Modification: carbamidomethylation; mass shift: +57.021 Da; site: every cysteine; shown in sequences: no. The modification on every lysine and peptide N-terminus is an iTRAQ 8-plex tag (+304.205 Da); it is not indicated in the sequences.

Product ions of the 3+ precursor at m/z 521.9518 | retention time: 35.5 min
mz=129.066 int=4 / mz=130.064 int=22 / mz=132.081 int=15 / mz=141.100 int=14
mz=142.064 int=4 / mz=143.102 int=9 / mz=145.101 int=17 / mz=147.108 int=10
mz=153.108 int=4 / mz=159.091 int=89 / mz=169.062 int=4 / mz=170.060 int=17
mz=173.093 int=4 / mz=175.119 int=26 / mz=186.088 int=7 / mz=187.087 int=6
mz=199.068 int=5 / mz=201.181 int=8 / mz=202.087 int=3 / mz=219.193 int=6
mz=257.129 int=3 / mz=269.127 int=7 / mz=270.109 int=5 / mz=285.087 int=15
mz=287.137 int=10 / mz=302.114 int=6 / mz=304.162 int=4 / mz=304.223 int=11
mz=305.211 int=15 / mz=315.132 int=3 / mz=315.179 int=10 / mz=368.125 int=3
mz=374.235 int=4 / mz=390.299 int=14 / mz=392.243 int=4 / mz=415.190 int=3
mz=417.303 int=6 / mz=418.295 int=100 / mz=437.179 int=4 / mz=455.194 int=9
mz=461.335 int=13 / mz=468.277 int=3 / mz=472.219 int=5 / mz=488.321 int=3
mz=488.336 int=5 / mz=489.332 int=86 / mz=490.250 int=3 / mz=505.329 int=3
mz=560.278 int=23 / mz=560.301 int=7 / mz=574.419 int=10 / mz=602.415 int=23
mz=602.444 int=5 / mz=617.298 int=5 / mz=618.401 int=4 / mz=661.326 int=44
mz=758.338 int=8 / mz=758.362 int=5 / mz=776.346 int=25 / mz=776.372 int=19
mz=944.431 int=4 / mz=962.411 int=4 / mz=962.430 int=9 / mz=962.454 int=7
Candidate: LAIWDTAGQER
Confidence: near certain, 99%
Modified residues: only the fixed ones | Calculated monoisotopic mass: 1562.8360 Da | Precursor mass error: -1.5 ppm | Explained intensity: 64% | Cleavages seen: 8 of 10 | Observed mass: 1562.834 Da | Order not fixed by the main ion series: A7-Q9
Peak identities: 175.119 [y1], 304.162 [y2], 560.278 [y5], 661.326 [y6], 776.346 [y7], 962.430 [y8], 418.295 [b1], 489.332 [b2], 602.415 [b3], 287.137 [y2-NH3], 415.190 [y3-NH3], 472.219 [y4-NH3], 758.338 [y7-H2O], 944.431 [y8-H2O], 390.299 [a1], 461.335 [a2], 574.419 [a3], 129.066 [AG internal], 173.093 [TA internal], 186.088 [GQ internal], 302.114 [WD internal], 315.132 [GQE internal], 159.091 [imm W], 305.211 [tag ion]

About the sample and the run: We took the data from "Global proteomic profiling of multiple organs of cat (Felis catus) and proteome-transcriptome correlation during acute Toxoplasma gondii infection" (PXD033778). Material from Felis catus was analysed. Sample details: time: 7 days post-infection. The peptides come from proteins digested with trypsin. Acquisition instrument: TripleTOF 5600.